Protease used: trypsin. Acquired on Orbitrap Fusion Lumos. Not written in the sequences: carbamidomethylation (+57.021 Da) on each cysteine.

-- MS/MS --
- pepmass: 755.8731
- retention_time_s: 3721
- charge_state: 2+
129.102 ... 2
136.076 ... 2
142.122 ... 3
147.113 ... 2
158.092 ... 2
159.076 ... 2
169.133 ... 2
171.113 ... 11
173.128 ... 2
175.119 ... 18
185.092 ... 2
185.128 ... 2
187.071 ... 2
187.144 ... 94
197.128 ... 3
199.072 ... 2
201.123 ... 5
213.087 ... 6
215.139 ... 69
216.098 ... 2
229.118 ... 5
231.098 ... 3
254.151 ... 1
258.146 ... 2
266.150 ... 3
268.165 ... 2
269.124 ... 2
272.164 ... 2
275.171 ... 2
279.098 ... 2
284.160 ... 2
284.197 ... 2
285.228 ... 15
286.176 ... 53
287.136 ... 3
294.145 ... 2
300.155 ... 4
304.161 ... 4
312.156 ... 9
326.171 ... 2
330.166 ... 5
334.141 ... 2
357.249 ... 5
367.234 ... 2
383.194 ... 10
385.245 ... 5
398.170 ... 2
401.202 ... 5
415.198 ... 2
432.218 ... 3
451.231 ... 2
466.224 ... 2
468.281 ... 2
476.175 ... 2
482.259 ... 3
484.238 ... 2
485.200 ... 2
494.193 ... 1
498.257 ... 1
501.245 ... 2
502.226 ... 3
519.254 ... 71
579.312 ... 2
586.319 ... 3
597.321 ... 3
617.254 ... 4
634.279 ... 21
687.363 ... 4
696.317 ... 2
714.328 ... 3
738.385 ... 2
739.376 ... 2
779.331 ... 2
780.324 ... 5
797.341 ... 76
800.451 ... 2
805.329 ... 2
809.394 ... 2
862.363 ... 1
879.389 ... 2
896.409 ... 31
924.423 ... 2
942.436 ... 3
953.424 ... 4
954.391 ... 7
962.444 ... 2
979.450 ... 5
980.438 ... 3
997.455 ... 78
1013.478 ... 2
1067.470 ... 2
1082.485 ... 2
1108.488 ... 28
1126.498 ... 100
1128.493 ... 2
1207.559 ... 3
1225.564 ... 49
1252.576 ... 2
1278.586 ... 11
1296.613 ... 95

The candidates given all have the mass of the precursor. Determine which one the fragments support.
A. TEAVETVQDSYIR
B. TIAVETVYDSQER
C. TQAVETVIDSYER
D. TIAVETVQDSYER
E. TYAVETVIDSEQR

B
Counting the matched b and y ions gives 3 for A, 14 for B, 2 for C, 11 for D and 4 for E.

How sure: 0.99
Marked peaks:
175.12 y1
304.16 y2
432.22 y3
519.25 y4
634.28 y5
797.34 y6
896.41 y7
997.46 y8
1126.50 y9
1225.56 y10
1296.61 y11
215.14 b2
286.18 b3
385.25 b4
158.09 y1-NH3
287.14 y2-NH3
415.20 y3-NH3
501.25 y4-H2O
502.23 y4-NH3
617.25 y5-NH3
779.33 y6-H2O
780.32 y6-NH3
879.39 y7-NH3
979.45 y8-H2O
980.44 y8-NH3
1108.49 y9-H2O
1207.56 y10-H2O
1278.59 y11-H2O
197.13 b2-H2O
268.17 b3-H2O
367.23 b4-H2O
597.32 b6-H2O
187.14 a2
357.25 a4
171.11 int. AV
173.13 int. TV-CO
185.13 int. IA
201.12 int. TV
213.09 int. ET-H2O
216.10 int. SQ
229.12 int. VE
231.10 int. ET
279.10 int. YD
284.20 int. IAV
300.16 int. AVE
312.16 int. VET-H2O
330.17 int. VET
401.20 int. AVET
136.08 imm. Y